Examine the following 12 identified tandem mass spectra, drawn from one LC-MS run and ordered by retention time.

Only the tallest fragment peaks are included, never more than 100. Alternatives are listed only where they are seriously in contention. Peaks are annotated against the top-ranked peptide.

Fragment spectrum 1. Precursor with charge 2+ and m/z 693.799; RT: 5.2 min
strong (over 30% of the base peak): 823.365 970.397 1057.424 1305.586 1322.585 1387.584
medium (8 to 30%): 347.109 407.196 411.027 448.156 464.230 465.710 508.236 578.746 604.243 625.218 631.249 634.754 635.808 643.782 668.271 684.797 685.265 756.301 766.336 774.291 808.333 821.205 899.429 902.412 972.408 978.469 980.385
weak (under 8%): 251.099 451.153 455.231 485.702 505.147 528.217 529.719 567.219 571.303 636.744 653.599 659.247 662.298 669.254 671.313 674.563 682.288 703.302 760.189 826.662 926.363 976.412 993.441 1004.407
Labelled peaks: 407.196 [y3], 485.702 [y9 2+], 508.236 [y4], 578.746 [y11 2+], 684.797 [p-H2O 2+], 766.336 [y7], 823.365 [y8], 970.397 [y9], 980.385 [b10], 1057.424 [y10]
What it could be:
  ETVSM[+15.9949]GNGSTMEK [firm]
Modifications: oxidation on M5
Elemental formula: C53H91N15O24S2
Observed mass: 1385.583 Da

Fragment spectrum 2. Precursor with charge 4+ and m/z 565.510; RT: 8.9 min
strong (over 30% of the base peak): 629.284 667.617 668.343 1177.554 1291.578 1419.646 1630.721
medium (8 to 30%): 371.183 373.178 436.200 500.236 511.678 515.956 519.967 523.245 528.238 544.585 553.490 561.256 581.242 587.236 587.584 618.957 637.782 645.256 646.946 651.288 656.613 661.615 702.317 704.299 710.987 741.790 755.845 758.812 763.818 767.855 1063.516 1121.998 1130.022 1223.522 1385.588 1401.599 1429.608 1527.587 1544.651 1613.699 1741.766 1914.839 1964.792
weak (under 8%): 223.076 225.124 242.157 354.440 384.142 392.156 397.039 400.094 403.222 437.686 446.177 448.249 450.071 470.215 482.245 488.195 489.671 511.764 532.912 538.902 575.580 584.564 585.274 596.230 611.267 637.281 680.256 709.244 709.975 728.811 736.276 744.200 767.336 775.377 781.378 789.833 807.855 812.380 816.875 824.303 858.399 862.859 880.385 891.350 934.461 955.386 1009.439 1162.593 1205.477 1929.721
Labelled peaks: 225.124 [b2-NH3], 403.222 [y3], 500.236 [b4], 523.245 [y8-H2O 2+], 561.256 [p-NH3 4+], 611.267 [b5-H2O], 629.284 [b5], 637.281 [y10-H2O 2+], 637.782 [y10-NH3 2+], 668.343 [y5], 767.336 [y12 2+], 880.385 [y14 2+], 934.461 [y7], 1009.439 [y16 2+], 1177.554 [y9], 1291.578 [y10], 1401.599 [y11-H2O], 1419.646 [y11], 1613.699 [y13-NH3], 1630.721 [y13], 1741.766 [y14-H2O]
What it could be:
  LQEEEPNQNNEEHHQLDR [firm]
Modifications: none
Elemental formula: C91H139N31O37
Observed mass: 2258.011 Da

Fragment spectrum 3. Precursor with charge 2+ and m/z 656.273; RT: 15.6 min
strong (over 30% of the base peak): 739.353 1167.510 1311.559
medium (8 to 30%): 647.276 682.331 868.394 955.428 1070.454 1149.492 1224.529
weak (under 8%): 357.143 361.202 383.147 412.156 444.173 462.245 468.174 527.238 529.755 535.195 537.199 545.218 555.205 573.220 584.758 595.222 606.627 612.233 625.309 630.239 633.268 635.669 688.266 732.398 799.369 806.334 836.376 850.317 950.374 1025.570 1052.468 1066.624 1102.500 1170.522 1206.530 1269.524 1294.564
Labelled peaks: 357.143 [b4], 361.202 [y2], 444.173 [b5], 462.245 [y3], 545.218 [a6], 555.205 [b6-H2O], 573.220 [b6], 612.233 [b7-H2O], 625.309 [y4], 630.239 [b7], 647.276 [p-H2O 2+], 682.331 [y5], 739.353 [y6], 850.317 [b9], 868.394 [y7], 955.428 [y8], 1070.454 [y9], 1149.492 [y10-H2O], 1167.510 [y10], 1206.530 [y11-H2O], 1224.529 [y11], 1311.559 [p]
What it could be:
  SGPDSEGGYTWR [good]
Modifications: none
Elemental formula: C56H78N16O21
Observed mass: 1310.531 Da

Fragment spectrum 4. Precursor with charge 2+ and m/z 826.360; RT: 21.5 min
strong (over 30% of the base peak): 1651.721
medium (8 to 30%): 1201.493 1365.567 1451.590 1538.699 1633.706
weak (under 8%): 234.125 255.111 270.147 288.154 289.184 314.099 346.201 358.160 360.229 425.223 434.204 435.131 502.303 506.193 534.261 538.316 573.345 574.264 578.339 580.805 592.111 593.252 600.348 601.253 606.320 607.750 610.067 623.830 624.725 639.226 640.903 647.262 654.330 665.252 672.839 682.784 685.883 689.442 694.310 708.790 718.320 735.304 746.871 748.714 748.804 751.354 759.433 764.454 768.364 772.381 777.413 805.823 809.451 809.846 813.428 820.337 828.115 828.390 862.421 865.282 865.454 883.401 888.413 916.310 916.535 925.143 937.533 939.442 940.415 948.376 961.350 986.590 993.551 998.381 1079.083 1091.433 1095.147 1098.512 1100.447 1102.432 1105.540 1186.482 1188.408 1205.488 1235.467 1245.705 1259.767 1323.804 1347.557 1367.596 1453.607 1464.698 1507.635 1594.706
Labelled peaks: 270.147 [b3-H2O], 288.154 [b3], 289.184 [y3], 360.229 [y4], 534.261 [b5-H2O], 601.253 [y11 2+], 654.330 [y6], 682.784 [y12 2+], 751.354 [y7-H2O], 883.401 [y8], 940.415 [y9], 998.381 [b9], 1100.447 [y10], 1201.493 [y11], 1451.590 [y13]
What it could be:
  SISYTC[+57.0215]GNDYMAAAK [firm]
Modifications: carbamidomethylation on C6
Elemental formula: C69H106N18O25S2
Observed mass: 1650.705 Da

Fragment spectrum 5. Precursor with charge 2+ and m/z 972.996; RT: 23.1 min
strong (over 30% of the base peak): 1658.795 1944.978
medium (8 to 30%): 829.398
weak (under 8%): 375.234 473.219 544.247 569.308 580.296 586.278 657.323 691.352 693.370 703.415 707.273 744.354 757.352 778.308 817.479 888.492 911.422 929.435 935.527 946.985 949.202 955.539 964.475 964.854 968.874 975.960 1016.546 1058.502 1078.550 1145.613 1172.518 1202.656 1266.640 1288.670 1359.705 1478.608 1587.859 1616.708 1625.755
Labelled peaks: 375.234 [y3], 586.278 [b6], 657.323 [b7], 703.415 [y7], 744.354 [b8], 888.492 [y9], 911.422 [b11-H2O], 929.435 [b11], 964.475 [p-NH3 2+], 1016.546 [y10], 1288.670 [y14], 1359.705 [y15], 1944.978 [p]
What it could be:
  SGDVNIASGGAQANSGAISIR [good]
Modifications: none
Elemental formula: C78H133N27O31
Observed mass: 1943.977 Da

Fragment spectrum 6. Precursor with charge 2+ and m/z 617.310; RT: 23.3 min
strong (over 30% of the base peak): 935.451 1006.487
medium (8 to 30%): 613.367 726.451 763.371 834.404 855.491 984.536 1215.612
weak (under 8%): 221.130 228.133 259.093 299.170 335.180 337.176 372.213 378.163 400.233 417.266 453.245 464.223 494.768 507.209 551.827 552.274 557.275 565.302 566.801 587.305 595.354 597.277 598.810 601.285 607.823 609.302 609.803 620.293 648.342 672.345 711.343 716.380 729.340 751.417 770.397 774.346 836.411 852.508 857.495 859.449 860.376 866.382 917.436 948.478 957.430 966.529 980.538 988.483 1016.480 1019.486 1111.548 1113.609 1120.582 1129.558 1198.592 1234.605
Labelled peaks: 228.133 [b2], 299.170 [b3], 335.180 [y3], 453.245 [b5-H2O], 464.223 [y4], 648.342 [y6], 763.371 [y7], 770.397 [b8], 834.404 [y8], 917.436 [y9-H2O], 935.451 [y9], 988.483 [y10-H2O], 1006.487 [y10]
What it could be:
  NIATADALEGMK [firm]
Modifications: none
Elemental formula: C51H88N14O19S
Observed mass: 1232.605 Da
Likely interfering peptide: TFEELPVAAQK, charge 2, m/z 616.83; its peaks: 507.209 [b4], 613.367 [y6], 620.293 [b5], 726.451 [y7], 855.491 [y8], 984.536 [y9]

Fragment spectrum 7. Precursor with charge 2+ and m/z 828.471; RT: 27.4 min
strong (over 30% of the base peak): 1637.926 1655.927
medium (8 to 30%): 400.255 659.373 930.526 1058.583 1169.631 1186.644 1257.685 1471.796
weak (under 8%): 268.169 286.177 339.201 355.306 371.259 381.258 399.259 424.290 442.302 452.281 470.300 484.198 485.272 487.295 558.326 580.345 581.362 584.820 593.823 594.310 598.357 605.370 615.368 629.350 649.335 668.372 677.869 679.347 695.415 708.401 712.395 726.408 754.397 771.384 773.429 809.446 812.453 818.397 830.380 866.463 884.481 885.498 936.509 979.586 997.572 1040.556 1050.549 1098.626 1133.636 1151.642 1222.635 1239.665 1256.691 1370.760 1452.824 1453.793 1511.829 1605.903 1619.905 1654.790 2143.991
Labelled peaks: 268.169 [b3-H2O], 286.177 [b3], 399.259 [b4], 400.255 [y4], 442.302 [a5], 452.281 [b5-H2O], 470.300 [b5], 487.295 [y5], 558.326 [y6], 580.345 [b6-H2O], 584.820 [y12-H2O 2+], 593.823 [y12 2+], 598.357 [b6], 629.350 [y13 2+], 659.373 [y7], 708.401 [b7-H2O], 726.408 [b7], 809.446 [b8-H2O], 812.453 [y9-NH3], 866.463 [b9-H2O], 884.481 [b9], 930.526 [y10], 997.572 [b10], 1040.556 [y11-H2O], 1058.583 [y11], 1098.626 [b11], 1151.642 [b12-H2O], 1169.631 [b12], 1186.644 [y12], 1239.665 [b13-NH3], 1256.691 [b13], 1257.685 [y13], 1370.760 [y14], 1452.824 [b15], 1453.793 [y15-H2O], 1471.796 [y15], 1655.927 [p]
What it could be:
  ALTIAQQTGLTASPVGK [firm]
Modifications: none
Elemental formula: C72H126N20O24
Observed mass: 1654.927 Da

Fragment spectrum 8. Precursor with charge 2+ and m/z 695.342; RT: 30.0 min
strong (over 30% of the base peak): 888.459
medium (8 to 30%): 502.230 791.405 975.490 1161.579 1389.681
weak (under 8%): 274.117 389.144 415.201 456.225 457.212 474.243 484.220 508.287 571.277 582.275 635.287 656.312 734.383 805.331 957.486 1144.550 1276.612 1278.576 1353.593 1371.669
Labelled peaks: 274.117 [int. WS], 389.144 [int. DWS], 415.201 [b3], 484.220 [b4-H2O], 502.230 [b4], 508.287 [y4], 656.312 [b6], 734.383 [y6], 791.405 [y7], 888.459 [y8], 957.486 [y9-H2O], 975.490 [y9], 1144.550 [y10-NH3], 1161.579 [y10], 1276.612 [y11], 1389.681 [p]
What it could be:
  LDWSPGPEGYIR [firm]
Modifications: none
Elemental formula: C64H92N16O19
Observed mass: 1388.669 Da

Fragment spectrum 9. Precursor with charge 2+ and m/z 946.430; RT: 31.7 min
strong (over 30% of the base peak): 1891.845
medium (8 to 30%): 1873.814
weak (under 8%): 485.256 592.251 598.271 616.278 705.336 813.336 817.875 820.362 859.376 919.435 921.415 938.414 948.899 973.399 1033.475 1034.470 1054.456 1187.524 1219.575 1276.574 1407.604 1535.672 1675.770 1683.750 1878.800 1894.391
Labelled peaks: 592.251 [y5], 598.271 [b6-H2O], 616.278 [b6], 705.336 [y6], 817.875 [y14 2+], 820.362 [y7], 859.376 [b8], 919.435 [y8], 1033.475 [y9], 1187.524 [b11], 1276.574 [y11], 1407.604 [y12], 1535.672 [y13], 1891.845 [p]
What it could be:
  EAGVQMGWNVDLGEC[+57.0215]AR [firm]
Modifications: carbamidomethylation on C15
Elemental formula: C78H122N24O27S2
Observed mass: 1890.845 Da

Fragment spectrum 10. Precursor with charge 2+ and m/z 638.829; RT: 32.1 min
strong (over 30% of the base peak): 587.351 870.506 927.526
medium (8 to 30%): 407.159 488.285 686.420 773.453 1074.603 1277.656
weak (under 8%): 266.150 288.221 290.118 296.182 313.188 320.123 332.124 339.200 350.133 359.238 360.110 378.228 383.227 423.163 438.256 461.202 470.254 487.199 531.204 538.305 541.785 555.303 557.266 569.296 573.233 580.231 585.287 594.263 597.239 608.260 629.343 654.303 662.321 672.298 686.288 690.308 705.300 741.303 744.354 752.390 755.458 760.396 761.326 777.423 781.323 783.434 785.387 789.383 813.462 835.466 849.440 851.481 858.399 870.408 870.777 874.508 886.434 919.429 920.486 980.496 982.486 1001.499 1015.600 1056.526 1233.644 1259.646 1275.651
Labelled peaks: 332.124 [b3-H2O], 350.133 [b3], 359.238 [y3], 378.228 [y7-H2O 2+], 383.227 [int. PSVV], 407.159 [b4], 488.285 [y4], 573.233 [b6-H2O], 587.351 [y5], 672.298 [b7-H2O], 686.420 [y6], 690.308 [b7], 773.453 [y7], 789.383 [b8], 870.506 [y8], 927.526 [y9], 1074.603 [y10]
What it could be:
  DSFGPSVVEALR [firm]
Modifications: none
Elemental formula: C56H89N15O19
Observed mass: 1275.643 Da

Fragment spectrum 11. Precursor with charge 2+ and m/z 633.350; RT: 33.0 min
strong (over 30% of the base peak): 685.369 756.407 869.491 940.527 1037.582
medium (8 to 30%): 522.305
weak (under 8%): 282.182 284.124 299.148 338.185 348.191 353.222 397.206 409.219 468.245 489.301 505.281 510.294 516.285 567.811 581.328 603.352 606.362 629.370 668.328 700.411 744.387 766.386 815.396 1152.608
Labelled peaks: 282.182 [int. PAL], 284.124 [int. DPA], 338.185 [y2], 348.191 [int. LAY], 353.222 [int. PALA], 397.206 [b4], 409.219 [y3], 505.281 [y4-NH3], 510.294 [b5], 516.285 [int. PALAY], 522.305 [y4], 581.328 [b6], 629.370 [int. PALAYL], 685.369 [y5], 756.407 [y6], 869.491 [y7], 940.527 [y8], 1037.582 [y9], 1152.608 [y10]
What it could be:
  LDPALAYLAYR [firm]
Modifications: none
Elemental formula: C60H92N14O16
Observed mass: 1264.685 Da

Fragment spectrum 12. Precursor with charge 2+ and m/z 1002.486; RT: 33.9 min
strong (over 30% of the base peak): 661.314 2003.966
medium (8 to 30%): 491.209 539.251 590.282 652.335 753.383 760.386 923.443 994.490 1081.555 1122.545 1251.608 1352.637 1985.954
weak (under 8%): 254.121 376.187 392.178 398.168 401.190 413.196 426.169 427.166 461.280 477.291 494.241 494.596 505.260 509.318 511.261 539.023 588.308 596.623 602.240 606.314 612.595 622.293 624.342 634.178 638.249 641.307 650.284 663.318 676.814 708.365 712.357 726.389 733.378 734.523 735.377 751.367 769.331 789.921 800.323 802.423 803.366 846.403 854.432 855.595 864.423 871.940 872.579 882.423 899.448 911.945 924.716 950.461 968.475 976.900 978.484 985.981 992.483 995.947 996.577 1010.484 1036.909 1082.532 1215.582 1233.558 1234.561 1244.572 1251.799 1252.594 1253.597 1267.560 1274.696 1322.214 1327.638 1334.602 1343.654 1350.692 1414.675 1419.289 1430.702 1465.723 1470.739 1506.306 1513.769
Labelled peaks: 376.187 [y3], 398.168 [a3], 426.169 [b3], 491.209 [y4], 539.251 [b4], 590.282 [y5], 624.342 [a5], 652.335 [b5], 661.314 [y6], 676.814 [y12 2+], 735.377 [b6-H2O], 753.383 [b6], 760.386 [y7], 854.432 [a7], 864.423 [b7-H2O], 882.423 [b7], 923.443 [y8], 992.483 [b8-H2O], 994.490 [y9], 1010.484 [b8], 1122.545 [y10], 1233.558 [y11-H2O], 1234.561 [y11-NH3], 1244.572 [b10], 1251.608 [y11], 1334.602 [y12-H2O], 1343.654 [b11], 1352.637 [y12], 1414.675 [b12], 1465.723 [y13], 1513.769 [b13], 2003.966 [p]
What it could be:
  FDYILTEQAYVAVDDNK [firm]
Modifications: none
Elemental formula: C91H134N20O31
Observed mass: 2002.957 Da

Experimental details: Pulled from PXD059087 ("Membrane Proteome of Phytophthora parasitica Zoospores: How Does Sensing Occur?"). The material is from Phytophthora nicotianae. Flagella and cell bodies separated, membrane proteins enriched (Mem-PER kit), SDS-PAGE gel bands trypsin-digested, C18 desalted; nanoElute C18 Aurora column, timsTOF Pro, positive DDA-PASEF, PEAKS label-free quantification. Conditions of this sample: material: zoospore cell body membrane fraction; time: zoospore stage; medium: V8 liquid medium, then 2% water agar for 7 days, zoospores released in water; extract: membrane-enriched (Mem-PER), SDS-PAGE gel band in-gel tryptic digest. The sample was digested using trypsin. Data acquired on timsTOF Pro.